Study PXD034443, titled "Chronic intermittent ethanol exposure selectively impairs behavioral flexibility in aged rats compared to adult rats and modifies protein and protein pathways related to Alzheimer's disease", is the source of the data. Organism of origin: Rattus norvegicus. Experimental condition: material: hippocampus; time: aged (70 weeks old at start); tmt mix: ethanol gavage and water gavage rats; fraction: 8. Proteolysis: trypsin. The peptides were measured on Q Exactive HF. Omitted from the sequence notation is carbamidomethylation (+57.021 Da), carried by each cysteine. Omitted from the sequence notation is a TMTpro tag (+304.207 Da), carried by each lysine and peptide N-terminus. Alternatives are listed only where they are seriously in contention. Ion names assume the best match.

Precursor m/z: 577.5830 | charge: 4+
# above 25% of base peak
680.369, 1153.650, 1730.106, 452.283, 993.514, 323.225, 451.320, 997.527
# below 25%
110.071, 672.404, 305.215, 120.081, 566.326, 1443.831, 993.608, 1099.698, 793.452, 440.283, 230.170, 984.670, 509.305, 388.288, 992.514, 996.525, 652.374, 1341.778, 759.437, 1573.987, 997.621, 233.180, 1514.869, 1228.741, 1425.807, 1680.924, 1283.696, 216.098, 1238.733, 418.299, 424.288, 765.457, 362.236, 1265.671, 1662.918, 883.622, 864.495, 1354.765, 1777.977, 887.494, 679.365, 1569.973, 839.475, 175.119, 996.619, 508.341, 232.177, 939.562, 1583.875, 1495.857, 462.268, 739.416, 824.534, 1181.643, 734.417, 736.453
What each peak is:
- imm(F), 120.081
- whole tag, 305.215
- b1, 362.236
- y1, 451.320
- b2, 509.305
- b3, 566.326
- a4, 652.374
- b4, 680.369
- a5, 765.457
- b5, 793.452
- b6, 864.495
- y2, 883.622
- y3, 984.670
- y4, 1099.698
- y5, 1228.741
- y7, 1443.831
- y8, 1514.869
Interpretation: GFGNIATNEDTKK, 99%
Calculated mass: 2306.3052 Da; Error: -1.0 ppm; Explained intensity: 36%; Bond coverage: 11 of 12; Order not fixed by the main ion series: T7-N8